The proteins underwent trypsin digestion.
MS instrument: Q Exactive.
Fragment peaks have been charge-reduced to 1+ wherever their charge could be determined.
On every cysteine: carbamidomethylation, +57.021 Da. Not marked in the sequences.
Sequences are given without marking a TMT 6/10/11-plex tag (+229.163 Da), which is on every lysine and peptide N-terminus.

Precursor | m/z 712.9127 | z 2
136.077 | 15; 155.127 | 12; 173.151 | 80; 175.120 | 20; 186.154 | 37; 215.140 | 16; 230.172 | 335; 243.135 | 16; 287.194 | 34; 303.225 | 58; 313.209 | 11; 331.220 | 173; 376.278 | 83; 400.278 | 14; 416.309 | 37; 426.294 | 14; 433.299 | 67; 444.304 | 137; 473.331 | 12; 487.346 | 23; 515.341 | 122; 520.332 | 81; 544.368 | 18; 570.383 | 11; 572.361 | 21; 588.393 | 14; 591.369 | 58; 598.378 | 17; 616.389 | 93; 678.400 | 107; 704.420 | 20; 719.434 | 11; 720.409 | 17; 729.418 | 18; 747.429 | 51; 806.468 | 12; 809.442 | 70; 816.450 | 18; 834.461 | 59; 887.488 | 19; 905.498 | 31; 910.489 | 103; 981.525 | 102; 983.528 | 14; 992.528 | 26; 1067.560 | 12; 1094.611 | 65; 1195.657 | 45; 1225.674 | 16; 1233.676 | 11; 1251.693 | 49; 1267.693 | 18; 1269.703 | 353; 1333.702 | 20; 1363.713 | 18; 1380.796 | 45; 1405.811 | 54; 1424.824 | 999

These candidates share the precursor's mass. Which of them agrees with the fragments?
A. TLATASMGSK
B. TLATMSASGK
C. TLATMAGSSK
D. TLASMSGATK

It is B, TLATMSASGK.

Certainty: secure, 99%
Annotated peaks:
- tag ion, 230.172
- a1, 303.225
- b1, 331.220
- y1, 376.278
- a2, 416.309
- b2-H2O, 426.294
- y2, 433.299
- b2, 444.304
- a3, 487.346
- b3, 515.341
- y3, 520.332
- a4, 588.393
- y4, 591.369
- b4-H2O, 598.378
- b4, 616.389
- y5, 678.400
- a5, 719.434
- b5-H2O, 729.418
- b5, 747.429
- a6, 806.468
- y6, 809.442
- b6-H2O, 816.450
- b6, 834.461
- b7-H2O, 887.488
- b7, 905.498
- y7, 910.489
- y8, 981.525
- b8, 992.528
- y9, 1094.611
- parent, 1424.824